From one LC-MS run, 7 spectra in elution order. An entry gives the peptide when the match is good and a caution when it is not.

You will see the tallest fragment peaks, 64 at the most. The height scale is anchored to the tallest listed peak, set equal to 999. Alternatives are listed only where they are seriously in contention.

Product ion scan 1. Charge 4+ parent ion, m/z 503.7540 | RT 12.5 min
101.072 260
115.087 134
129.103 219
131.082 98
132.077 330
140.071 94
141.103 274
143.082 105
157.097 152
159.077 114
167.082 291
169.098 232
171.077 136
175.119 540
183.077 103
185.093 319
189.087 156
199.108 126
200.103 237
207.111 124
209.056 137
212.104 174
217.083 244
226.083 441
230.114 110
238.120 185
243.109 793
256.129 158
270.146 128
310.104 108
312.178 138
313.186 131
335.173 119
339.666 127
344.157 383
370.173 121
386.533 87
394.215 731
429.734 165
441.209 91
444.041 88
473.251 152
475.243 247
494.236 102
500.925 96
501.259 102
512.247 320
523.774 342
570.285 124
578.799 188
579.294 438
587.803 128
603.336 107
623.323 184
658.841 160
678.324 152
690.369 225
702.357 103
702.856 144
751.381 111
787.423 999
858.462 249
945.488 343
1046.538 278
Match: NQTPAPSAAQTSAPSKYHR
Confidence in the match: near certain
Neutral mass: 2010.987 Da
Stretches of unproven order: N1-Q2
Peak annotations: imm(Q) 101.07; internal AA-CO 115.09; internal SA-CO 131.08; internal PA-CO 141.10; internal AA 143.08; internal PS-CO 157.10; internal SA 159.08; internal PS-H2O 167.08; internal PA 169.10; internal TS-H2O 171.08; y(1) 175.12; internal PS 185.09; internal TS 189.09; internal TP 199.11; internal AQ 200.10; internal QT-H2O 212.10; b(2)-NH3 226.08; internal QT 230.11; internal APS-H2O 238.12; b(2) 243.11; internal APS 256.13; internal TPA 270.15; y(2) 312.18; internal PSK 313.19; b(3) 344.16; y(6)^2 394.22; y(7)^2 429.73; b(4) 441.21; y(8)^2 473.25; y(3) 475.24; b(5)-H2O 494.24; y(14)^3 500.93; y(14)^3 isotope 501.26; b(5) 512.25; y(9)^2 523.77; y(10)-H2O^2 578.80; y(10)-NH3^2 579.29; y(10)^2 587.80; y(4) 603.34; y(11)^2 623.32; y(12)^2 658.84; b(7)-H2O 678.32; y(5) 690.37; y(13)^2 702.36; y(13)^2 isotope 702.86; y(6) 787.42; y(7) 858.46; y(8) 945.49; y(9) 1046.54

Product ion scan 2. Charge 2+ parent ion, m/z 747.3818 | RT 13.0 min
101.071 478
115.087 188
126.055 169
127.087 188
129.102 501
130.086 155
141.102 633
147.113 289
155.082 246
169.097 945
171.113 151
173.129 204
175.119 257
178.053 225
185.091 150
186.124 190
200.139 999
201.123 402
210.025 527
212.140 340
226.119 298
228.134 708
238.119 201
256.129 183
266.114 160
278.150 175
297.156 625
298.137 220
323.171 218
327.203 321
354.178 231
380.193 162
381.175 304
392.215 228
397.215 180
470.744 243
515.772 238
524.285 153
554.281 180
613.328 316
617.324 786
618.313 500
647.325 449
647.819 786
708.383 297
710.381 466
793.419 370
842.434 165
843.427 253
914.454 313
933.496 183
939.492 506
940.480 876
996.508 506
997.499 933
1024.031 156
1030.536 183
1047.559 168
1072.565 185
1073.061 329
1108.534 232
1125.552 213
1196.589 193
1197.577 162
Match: LSPAQGPPQ[+0.9840]PQSSAK
Confidence in the match: toss-up
Next best: LSPAQGPPQPQ[+0.9840]SSAK, long shot; LSPAQ[+0.9840]GPPQPQSSAK, long shot
Neutral mass: 1492.749 Da
Peak annotations for the first candidate: imm(Q) 101.07; y(1)-H2O 129.10; y(1)-NH3 130.09; y(1) 147.11; a(2) 173.13; y(2)-H2O 200.14; b(2) 201.12; internal SPA-H2O 238.12; internal SPA 256.13; internal PAQ 297.16; internal PAQG 354.18; internal QGPP 380.19; internal GPPQ[+0.9840] 381.18; y(4) 392.22; y(9)^2 470.74; y(6) 617.32; y(13)^2 647.33; y(8) 843.43; y(9) 940.48; y(10) 997.50; y(11)-NH3 1108.53; y(11) 1125.55; y(12) 1196.59

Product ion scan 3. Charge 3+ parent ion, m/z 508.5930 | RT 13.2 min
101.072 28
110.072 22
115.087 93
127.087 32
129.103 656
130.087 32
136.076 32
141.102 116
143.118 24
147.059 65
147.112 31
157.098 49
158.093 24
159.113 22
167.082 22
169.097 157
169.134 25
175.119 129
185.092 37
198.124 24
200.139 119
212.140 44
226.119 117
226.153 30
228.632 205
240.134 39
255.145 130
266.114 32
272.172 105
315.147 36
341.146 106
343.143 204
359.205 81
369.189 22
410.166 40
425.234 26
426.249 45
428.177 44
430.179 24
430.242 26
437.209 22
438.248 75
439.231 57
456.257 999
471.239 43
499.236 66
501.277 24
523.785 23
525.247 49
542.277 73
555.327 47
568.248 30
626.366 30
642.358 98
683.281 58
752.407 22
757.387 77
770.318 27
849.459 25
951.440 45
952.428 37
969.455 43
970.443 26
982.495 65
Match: [+43.0058]-AKPAMPQDSVPSPR
Confidence in the match: near certain
Neutral mass: 1522.757 Da
Stretches of unproven order: A1-M5, P6-Q7
Peak annotations: imm(Q) 101.07; internal PA-CO 141.10; internal PS-CO 157.10; y(1)-NH3 158.09; internal PS-H2O 167.08; internal PA 169.10; y(1) 175.12; internal PS 185.09; b(2)-NH3 226.12; internal KP 226.15; y(4)^2 228.63; y(2)-NH3 255.15; y(2) 272.17; internal PQD 341.15; y(3) 359.21; internal PQDS 428.18; y(4)-H2O 438.25; y(4)-NH3 439.23; y(4) 456.26; b(5)-NH3 525.25; b(5) 542.28; y(5) 555.33; y(6) 642.36; y(7) 757.39; b(9)-H2O 951.44; b(9)-NH3 952.43; b(9) 969.46; y(9) 982.50

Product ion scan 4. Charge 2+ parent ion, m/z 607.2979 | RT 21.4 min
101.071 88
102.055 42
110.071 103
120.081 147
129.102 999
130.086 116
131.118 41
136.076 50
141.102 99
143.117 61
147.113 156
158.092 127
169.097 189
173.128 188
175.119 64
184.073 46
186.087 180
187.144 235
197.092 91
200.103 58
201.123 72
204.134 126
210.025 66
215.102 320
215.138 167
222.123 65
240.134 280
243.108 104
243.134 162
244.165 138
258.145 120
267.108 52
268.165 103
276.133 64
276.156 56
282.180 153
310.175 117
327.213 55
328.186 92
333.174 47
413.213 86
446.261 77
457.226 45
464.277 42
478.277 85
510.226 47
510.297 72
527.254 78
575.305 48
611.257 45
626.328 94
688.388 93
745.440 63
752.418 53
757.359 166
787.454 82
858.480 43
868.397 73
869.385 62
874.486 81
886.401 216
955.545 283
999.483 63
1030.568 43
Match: [+42.0106]-ATLEMVNHEK
Confidence in the match: near certain
Neutral mass: 1212.581 Da
Stretches of unproven order: A1-T2
Peak annotations: imm(E) 102.06; imm(H) 110.07; y(1)-H2O 129.10; y(1)-NH3 130.09; y(1) 147.11; b(2)-H2O 197.09; b(2) 215.10; y(2)-H2O 258.15; y(2) 276.16; b(3)-H2O 310.18; b(3) 328.19; y(3) 413.21; b(4) 457.23; y(4)-NH3 510.23; y(4) 527.25; y(5) 626.33; y(6) 757.36; y(7)-H2O 868.40; y(7)-NH3 869.39; y(7) 886.40; y(8) 999.48

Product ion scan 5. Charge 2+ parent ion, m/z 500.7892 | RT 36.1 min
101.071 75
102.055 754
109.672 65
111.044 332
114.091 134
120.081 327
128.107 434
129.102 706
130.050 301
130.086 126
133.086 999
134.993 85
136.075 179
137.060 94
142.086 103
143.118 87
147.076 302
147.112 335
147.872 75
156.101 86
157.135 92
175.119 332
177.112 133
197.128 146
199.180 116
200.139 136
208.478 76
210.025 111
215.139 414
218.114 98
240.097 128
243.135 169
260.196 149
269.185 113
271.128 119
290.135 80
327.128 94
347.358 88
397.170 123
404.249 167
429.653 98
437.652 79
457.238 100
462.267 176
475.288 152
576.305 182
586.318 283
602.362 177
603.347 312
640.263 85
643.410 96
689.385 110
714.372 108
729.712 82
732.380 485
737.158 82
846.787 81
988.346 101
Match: [+42.0106]-LLEQAGSLK
Confidence in the match: near certain
Neutral mass: 999.564 Da
Stretches of unproven order: G6-S7
Peak annotations: imm(Q) 101.07; imm(E) 102.06; a(1) 128.11; y(1)-H2O 129.10; y(1)-NH3 130.09; y(1) 147.11; b(1) 156.10; y(2) 260.20; b(2) 269.19; y(4) 404.25; y(5) 475.29; y(6)-NH3 586.32; y(6) 603.35; y(7)-H2O 714.37; y(7) 732.38

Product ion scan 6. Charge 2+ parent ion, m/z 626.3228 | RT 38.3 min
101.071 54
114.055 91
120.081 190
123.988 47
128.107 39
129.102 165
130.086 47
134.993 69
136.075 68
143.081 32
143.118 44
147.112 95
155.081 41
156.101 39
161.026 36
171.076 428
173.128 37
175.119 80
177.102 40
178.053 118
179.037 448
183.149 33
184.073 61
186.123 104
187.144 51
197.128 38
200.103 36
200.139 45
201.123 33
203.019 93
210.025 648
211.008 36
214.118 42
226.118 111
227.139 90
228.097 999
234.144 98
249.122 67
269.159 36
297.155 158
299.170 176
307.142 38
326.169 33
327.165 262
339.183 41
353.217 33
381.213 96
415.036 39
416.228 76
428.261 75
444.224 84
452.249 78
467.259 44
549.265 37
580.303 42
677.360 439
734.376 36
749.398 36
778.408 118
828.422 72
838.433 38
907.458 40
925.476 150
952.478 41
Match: [+42.0106]-AGGVFTPGAAFSK
Confidence in the match: near certain
Neutral mass: 1250.631 Da
Stretches of unproven order: G8-A9
Peak annotations: b(1) 114.06; imm(F) 120.08; y(1)-H2O 129.10; y(1)-NH3 130.09; a(2) 143.08; y(1) 147.11; internal PG 155.08; b(2) 171.08; a(3) 200.10; internal GGV 214.12; internal PGA 226.12; b(3) 228.10; y(2) 234.14; internal FT 249.12; internal PGAA 297.16; a(4) 299.17; b(4) 327.17; y(7)^2 339.18; y(3) 381.21; internal PGAAF 444.22; y(4) 452.25; y(6) 580.30; y(7) 677.36; y(8) 778.41; y(9)-H2O 907.46; y(9) 925.48

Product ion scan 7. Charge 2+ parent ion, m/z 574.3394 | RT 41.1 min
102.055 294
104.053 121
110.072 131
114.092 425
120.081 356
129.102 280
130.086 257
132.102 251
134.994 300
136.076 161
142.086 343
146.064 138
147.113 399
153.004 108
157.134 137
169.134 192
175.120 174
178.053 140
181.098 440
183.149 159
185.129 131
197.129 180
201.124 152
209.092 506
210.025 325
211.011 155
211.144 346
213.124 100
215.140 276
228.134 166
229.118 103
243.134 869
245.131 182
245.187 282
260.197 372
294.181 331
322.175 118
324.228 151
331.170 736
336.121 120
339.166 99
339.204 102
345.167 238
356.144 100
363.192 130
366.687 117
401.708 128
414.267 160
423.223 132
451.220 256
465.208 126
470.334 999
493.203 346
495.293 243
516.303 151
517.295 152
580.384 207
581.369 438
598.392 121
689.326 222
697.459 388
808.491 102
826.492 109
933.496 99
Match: [-17.0265]-QPLEVQPLLK
Confidence in the match: near certain
Neutral mass: 1146.664 Da
Stretches of unproven order: Q1-P2, P7-L8
Peak annotations: imm(E) 102.06; y(1)-H2O 129.10; y(1)-NH3 130.09; y(1) 147.11; a(2) 181.10; b(2) 209.09; y(2) 260.20; a(3) 294.18; b(3) 322.18; internal PLL 324.23; internal QPL 339.20; a(4) 423.22; b(4) 451.22; y(4) 470.33; y(5)-NH3 581.37; y(5) 598.39; y(6) 697.46; y(7)-H2O 808.49; y(7) 826.49

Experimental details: Origin (species): Homo sapiens. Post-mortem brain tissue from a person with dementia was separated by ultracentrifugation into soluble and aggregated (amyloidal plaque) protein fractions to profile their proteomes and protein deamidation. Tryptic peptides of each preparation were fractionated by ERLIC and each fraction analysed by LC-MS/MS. The digestion used trypsin. Spectra were acquired by HCD fragmentation.